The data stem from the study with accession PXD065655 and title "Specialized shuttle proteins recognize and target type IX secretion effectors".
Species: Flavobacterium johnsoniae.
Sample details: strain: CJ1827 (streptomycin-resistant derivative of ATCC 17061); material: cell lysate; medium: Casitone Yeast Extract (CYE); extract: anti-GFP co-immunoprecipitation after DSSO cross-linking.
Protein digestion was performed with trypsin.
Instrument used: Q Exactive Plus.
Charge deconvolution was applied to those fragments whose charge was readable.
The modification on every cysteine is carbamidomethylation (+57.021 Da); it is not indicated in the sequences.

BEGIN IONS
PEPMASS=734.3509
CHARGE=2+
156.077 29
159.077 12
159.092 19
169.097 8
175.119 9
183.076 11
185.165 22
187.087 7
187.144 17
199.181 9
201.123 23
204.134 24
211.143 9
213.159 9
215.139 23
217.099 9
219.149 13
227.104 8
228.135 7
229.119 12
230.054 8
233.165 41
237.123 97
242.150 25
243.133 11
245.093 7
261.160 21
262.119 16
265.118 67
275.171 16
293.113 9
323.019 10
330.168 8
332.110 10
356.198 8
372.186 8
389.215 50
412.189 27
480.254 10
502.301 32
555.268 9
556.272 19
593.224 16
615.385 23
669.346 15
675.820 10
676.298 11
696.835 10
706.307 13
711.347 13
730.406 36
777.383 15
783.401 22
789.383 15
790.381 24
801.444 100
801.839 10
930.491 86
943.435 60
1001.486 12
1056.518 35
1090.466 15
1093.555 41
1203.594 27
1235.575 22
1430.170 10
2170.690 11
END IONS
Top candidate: TYFLCNLEASLH
Match probability: 0.99
Other possibilities: -
Molecular formula: C66H98N16O20S | Monoisotopic mass: 1466.6864 Da | Intensity explained: 28% | Cleavages seen: 8 of 11 | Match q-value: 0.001 | From protein: PKD domain containing protein (Fjoh_1123, A5FKW5) | Organism: Flavobacterium johnsoniae | Measured neutral mass: 1466.687 Da | Cleavage: one end was not made by the enzyme | Residues the ladder does not order: T1-Y2, E8-A9, S10-L11
Assigned peaks:
156.077	y1
237.123	a2
265.118	b2
356.198	y3
412.189	b3
556.272	y5
669.346	y6
783.401	y7
943.435	y8
1056.518	y9
1203.594	y10